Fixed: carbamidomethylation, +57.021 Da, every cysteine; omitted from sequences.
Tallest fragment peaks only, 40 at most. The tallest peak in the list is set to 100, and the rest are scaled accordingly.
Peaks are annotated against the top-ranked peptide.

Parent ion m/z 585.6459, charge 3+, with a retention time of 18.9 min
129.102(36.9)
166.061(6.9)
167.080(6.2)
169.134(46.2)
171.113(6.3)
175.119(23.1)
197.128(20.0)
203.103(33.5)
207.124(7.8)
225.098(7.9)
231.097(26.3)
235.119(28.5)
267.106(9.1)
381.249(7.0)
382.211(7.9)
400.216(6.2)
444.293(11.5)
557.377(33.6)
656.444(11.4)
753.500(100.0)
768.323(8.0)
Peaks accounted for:
169.13: internal-PV-CO
171.11: internal-AV
175.12: y1
197.13: internal-PV
203.10: a2
207.12: internal-PH-CO
225.10: internal-HS
231.10: b2
235.12: internal-PH
267.11: internal-EH
381.25: internal-PVIA
444.29: y4
557.38: y5
656.44: y6
753.50: y7
768.32: b7
Match: TEEHSPSPHPVIAVVR
Reliability: 0.90
PTMs: none
Elemental formula: C77H123N23O24
Precursor error: +2.7 ppm
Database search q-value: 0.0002
Measured neutral mass: 1753.916 Da
Residues the ladder does not order: T1-E2, E3-S7, P8-H9, A13-V15

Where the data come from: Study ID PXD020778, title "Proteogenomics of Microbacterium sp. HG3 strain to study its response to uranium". The sample was taken from Microbacterium sp. Conditions of this sample: strain: HG3. Digestion enzyme: trypsin. Instrument for these spectra: Q Exactive HF.